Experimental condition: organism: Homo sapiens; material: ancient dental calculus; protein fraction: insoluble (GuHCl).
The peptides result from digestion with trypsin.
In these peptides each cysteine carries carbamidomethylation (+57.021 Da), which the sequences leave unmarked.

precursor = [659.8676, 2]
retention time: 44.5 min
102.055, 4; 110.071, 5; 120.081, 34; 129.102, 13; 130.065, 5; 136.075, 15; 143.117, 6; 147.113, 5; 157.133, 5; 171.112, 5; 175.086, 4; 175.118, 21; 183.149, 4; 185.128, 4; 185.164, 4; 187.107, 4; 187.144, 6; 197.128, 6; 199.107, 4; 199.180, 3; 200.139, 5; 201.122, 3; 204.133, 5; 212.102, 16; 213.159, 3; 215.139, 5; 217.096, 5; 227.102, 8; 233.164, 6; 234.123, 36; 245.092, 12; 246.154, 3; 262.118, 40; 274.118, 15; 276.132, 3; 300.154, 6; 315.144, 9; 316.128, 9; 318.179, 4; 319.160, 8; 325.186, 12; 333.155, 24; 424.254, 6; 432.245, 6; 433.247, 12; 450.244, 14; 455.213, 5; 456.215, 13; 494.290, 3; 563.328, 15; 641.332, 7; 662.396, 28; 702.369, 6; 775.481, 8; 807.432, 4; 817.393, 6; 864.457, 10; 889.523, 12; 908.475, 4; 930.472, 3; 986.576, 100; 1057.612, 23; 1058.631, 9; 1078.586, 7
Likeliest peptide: NFAPNIVIGFAR
Match confidence: very strong, 99%
Modified residues: none
Chemical formula: C62H95N17O15
Calculated monoisotopic mass: 1317.7194 Da
Explained intensity: 64%
Cleavages seen: 9 of 11
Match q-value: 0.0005
Measured neutral mass: 1317.721 Da
Order not shown by the fragments: N1-F2, G9-F10
Interpreted peaks: 986.576: y_9; 262.118: b_2; 234.123: a_2; 120.081: imm. F; 662.396: y_6; 333.155: b_3; 1057.612: y_10; 175.118: y_1; 212.102: internal PN; 563.328: y_5; 450.244: y_4; 245.092: b_2-NH3; 325.186: internal PNI; 889.523: y_8; 316.128: b_3-NH3; 315.144: b_3-H2O; 775.481: y_7; 143.117: internal IG-CO; 424.254: internal PNIV; 171.112: internal IG; 318.179: internal IGF; 185.164: internal IV-CO; 213.159: internal IV; 246.154: y_2; 276.132: internal GFA